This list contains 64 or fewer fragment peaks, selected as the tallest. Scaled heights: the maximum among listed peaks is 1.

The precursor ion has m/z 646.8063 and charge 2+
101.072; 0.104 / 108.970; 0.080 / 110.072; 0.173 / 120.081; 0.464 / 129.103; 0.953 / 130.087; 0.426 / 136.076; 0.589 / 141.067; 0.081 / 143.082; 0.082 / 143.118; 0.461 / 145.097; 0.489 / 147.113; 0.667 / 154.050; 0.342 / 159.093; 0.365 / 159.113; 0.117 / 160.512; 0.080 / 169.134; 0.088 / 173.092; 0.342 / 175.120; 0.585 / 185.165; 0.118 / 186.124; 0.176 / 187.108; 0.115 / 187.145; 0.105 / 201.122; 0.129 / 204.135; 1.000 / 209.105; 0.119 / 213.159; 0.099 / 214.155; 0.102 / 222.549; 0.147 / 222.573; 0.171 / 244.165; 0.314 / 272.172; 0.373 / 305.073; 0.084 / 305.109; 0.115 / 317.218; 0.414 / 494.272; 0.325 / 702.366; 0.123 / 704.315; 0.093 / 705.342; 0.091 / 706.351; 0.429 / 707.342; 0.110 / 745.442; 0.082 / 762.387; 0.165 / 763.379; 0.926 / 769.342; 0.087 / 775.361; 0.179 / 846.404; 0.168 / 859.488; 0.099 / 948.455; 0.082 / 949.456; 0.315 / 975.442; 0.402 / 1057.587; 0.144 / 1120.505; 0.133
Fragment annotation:
mz,ion
175.120,y1
494.272,y4
706.351,y6
763.379,y7
949.456,y8
1120.505,y10
173.092,b2
145.097,a2
120.081,F immonium
159.093,W immonium
Sequence: TAGNWGPN(deam)ATFR (confidence 0.98)
Molecular formula: C57H81N17O18
Precursor error: +2.7 ppm
Source protein: Amine oxidase domain-containing protein (SMACR_02507, A0A8S8ZV60)

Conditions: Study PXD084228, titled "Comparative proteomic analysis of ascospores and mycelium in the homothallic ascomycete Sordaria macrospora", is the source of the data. Sample from Sordaria macrospora. The sample: genotype: wild type; medium: SWG medium. Proteins were subjected to digestion with trypsin. Fragmentation by HCD; spectra measured on Q Exactive HF.